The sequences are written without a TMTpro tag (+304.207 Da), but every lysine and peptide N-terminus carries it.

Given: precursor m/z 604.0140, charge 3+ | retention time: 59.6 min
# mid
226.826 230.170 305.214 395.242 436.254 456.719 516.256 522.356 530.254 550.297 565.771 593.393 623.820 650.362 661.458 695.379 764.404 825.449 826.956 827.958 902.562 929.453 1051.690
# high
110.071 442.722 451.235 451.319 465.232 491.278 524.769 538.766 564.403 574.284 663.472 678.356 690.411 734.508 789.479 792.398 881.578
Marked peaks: y1 +K (451.319); y2 +L (564.403); y3 +V (663.472); y4 +A (734.508); y5 +F (881.578); b1 +M (436.254); b2 +N (550.297); b3 +Q (678.356); b4 +N (792.398); b5 +H (929.453); b5(2+) (465.232); b6(2+) +F (538.766); b7(2+) +A (574.284); b8(2+) +V (623.820); b5-NH3(2+) (456.719); b6-NH3(2+) (530.254); b7-NH3(2+) (565.771); a3 (650.362); a4 (764.404); imm H (110.071); cleaved tag (305.214)
Peptide call: MNQNHFAVLK - 99%
Molecular formula: C69[13C]14H134N18[15N]4O20S
Theoretical neutral mass: 1809.0217 Da
Mass error: -0.8 ppm
Backbone bonds with an ion: 9 of 9
Residues the ladder does not order: none

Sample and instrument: Proteolysis was carried out with trypsin. The instrument was Orbitrap Fusion Lumos.